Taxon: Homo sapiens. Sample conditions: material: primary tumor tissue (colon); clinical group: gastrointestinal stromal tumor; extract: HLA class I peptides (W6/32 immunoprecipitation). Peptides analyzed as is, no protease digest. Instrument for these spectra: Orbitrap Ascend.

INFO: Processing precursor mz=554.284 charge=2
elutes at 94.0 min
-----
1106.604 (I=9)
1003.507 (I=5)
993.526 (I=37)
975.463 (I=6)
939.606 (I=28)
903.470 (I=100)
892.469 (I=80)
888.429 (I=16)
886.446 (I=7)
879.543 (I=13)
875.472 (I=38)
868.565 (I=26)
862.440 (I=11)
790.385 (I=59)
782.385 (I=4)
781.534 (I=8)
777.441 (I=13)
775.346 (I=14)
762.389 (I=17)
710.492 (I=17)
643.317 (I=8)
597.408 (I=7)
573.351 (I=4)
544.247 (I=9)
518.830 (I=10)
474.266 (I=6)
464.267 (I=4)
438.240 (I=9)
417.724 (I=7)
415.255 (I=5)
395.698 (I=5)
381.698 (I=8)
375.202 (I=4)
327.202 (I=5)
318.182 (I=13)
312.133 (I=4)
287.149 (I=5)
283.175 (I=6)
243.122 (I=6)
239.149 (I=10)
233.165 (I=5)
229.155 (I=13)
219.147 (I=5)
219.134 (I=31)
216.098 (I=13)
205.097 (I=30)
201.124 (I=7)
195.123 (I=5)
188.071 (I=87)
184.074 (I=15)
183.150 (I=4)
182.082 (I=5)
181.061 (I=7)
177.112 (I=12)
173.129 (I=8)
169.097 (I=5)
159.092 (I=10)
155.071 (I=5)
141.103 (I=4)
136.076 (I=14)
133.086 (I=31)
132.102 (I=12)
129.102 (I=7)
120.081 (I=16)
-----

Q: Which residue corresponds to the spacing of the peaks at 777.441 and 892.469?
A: Subtraction gives 115.028, which matches the residue mass of aspartate (D) (115.027).

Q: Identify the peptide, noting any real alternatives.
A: SQDGRVFIW
Est. probability: 99%
Could also be: -

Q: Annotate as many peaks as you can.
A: immonium F (120.08); immonium W (159.09); y1 (205.10); b2 (216.10); y2 (318.18); b7²⁺ (395.70); b5 (544.25); b6 (643.32); a7 (762.39); y6 (777.44); b7 (790.39); a8 (875.47); b8-NH3 (886.45); y7 (892.47); b8 (903.47); y8-NH3 (1003.51)
Another precursor seems to contribute: APASALVRIPL (2+, m/z 554.35): y1 (132.10); b2 (169.10); y2 (229.16); y5 (597.41); y6 (710.49); y7 (781.53); y8 (868.57); b9 (879.54); y9 (939.61)